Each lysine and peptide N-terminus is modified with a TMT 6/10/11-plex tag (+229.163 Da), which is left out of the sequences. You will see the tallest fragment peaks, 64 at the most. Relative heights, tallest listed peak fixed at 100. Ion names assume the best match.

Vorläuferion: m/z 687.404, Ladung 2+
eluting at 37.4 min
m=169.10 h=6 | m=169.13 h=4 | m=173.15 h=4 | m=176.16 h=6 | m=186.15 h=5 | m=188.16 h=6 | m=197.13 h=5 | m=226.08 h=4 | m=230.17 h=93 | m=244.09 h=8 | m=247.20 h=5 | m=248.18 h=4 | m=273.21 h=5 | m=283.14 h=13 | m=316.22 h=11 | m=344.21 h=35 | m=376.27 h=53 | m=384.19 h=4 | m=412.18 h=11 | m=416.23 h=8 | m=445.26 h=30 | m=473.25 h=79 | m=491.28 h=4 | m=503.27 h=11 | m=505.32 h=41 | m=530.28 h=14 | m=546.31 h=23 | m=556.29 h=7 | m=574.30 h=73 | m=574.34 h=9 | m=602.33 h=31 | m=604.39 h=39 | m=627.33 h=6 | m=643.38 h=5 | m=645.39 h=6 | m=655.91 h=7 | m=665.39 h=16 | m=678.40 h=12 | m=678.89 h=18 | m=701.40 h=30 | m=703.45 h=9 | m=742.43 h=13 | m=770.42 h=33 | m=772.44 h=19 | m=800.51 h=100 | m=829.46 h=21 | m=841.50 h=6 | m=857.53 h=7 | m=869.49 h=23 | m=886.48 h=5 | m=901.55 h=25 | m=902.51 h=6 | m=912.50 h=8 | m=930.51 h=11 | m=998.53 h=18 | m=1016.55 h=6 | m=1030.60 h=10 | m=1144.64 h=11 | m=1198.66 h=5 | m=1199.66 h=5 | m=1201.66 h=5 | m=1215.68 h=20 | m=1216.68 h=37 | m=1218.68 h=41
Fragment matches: 376.27 y1 | 505.32 y2 | 604.39 y3 | 703.45 y4 | 800.51 y5 | 901.55 y6 | 1030.60 y7 | 344.21 b1 | 473.25 b2 | 574.30 b3 | 770.42 b5 | 869.49 b6 | 998.53 b7 | 556.29 b3-H2O | 316.22 a1 | 445.26 a2 | 546.31 a3 | 742.43 a5 | 841.50 a6 | 678.40 prec-H2O²⁺ | 678.89 prec-NH3²⁺ | 169.13 PV-CO internal | 197.13 PV internal | 230.17 tag ion
Best hit: NETPVVEK [0.99]
Chemical formula: C55[13C]8H106N12[15N]2O19 | Share of listed intensity explained: 64% | Bond coverage: 7 of 7 | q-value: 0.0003 | Protein: Anon1A4 (Df31, O16043) | Taxon: Drosophila melanogaster | Observed mass: 1372.793 Da | Order not fixed by the main ion series: none

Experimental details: Source species: Drosophila melanogaster. The study asks how the skeletal muscle proteome of Drosophila changes with age, as part of work on the ubiquitin-conjugating enzyme UBE2D/eff in proteostasis. Thoraces from young (1-week) and old (8-week) male w1118 flies (5 biological replicates each) were TMT-labelled, pooled and fractionated, so every run holds all samples. The sample: run type: fraction series; strain: w1118; material: thorax (skeletal muscle), male; mixed conditions: age 1 week and 8 weeks; fraction: 4. Digestion: trypsin. Peptides were fragmented with HCD and the spectra were recorded on Orbitrap Fusion.